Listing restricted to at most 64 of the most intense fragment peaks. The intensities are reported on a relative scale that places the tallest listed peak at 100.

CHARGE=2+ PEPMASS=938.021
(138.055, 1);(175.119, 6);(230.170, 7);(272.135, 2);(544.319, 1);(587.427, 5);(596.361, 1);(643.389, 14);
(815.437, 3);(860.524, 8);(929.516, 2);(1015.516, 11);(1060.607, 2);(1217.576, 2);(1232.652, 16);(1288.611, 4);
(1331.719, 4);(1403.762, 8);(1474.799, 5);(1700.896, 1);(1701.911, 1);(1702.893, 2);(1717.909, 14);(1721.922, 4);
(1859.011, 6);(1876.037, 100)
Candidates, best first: {"(tmt)-K(tmt)ASDAEGDVAALNR": "99%"}
Calculated monoisotopic mass: 1874.0263 Da
Share of listed intensity explained: 37%
Bond coverage: 7 of 13
Taxon: Homo sapiens
Precursor neutral mass: 1874.027 Da
Order not shown by the fragments: S3-D4, A5-E6, G7-D8, A10-N13
Explained peaks: 175.119 = y1 +R; 544.319 = y5; 643.389 = y6 +V; 815.437 = y8 +GD; 1015.516 = y10 +AE; 1217.576 = y12 +SD; 1288.611 = y13 +A; 587.427 = b1 +(tmt)-K(tmt); 860.524 = b4 +ASD; 1060.607 = b6 +AE; 1232.652 = b8 +GD; 1331.719 = b9 +V; 272.135 = y2-NH3; 230.170 = tag ion

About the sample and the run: Sample from Homo sapiens. Sample conditions: material: esophageal biopsy; multiplexed: Barrett's esophagus, paired adjacent normal and non-Barrett's control biopsies. The enzyme used for digestion was trypsin. Acquisition instrument: Q Exactive HF-X. Multiply charged fragments may be listed at their singly charged m/z, since the data were charge-deconvoluted.